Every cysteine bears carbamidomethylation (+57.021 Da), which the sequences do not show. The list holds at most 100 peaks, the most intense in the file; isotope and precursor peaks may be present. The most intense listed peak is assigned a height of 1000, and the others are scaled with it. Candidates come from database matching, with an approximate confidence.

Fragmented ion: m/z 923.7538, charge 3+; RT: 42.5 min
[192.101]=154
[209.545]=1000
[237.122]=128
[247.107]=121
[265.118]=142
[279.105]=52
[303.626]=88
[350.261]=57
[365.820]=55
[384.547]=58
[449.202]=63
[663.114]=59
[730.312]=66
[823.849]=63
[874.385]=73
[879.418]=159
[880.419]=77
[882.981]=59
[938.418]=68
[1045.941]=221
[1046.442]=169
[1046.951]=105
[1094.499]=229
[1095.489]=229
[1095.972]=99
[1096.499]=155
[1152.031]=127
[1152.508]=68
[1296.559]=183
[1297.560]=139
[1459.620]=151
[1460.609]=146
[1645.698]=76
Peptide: YTTTLVTDQTWYSDSQGMEMQKR (0.90)
Mods: none; Elemental formula: C118H181N31O42S2; Theoretical neutral mass: 2768.2422 Da; Bonds covered: 7 of 22; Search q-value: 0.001; Protein: Lysosomal alpha-mannosidase (manA, P34098); Residues: 729-751; Precursor neutral mass: 2768.240 Da; Residues whose order the peaks leave open: Y1-T2, T3-V6, T7-T10, S13-D14, S15-Q16, G17-R23
Interpreted peaks: a2 at 237.122, b2-H2O at 247.107, b2 at 265.118, b4-H2O at 449.202, y12++ at 730.312, y7 at 879.418, y7 M+1 at 880.419, y17++ at 1045.941, y17++ M+1 at 1046.442, y17++ M+2 at 1046.951, y9 at 1094.499, y11 at 1296.559, y11 M+1 at 1297.560, y12 at 1459.620, y13 at 1645.698

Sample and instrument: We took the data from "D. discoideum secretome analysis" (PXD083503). Organism of origin: Dictyostelium discoideum. The study asks which proteins starved Dictyostelium discoideum amoebae secrete, to list candidate bacteriolytic effectors acting against Pseudomonas aeruginosa. Secreted proteins from a cell-free supernatant of starved cells were identified by LC-MS/MS in a single run. Proteins were proteolysed with trypsin. Instrument of acquisition: Q Exactive.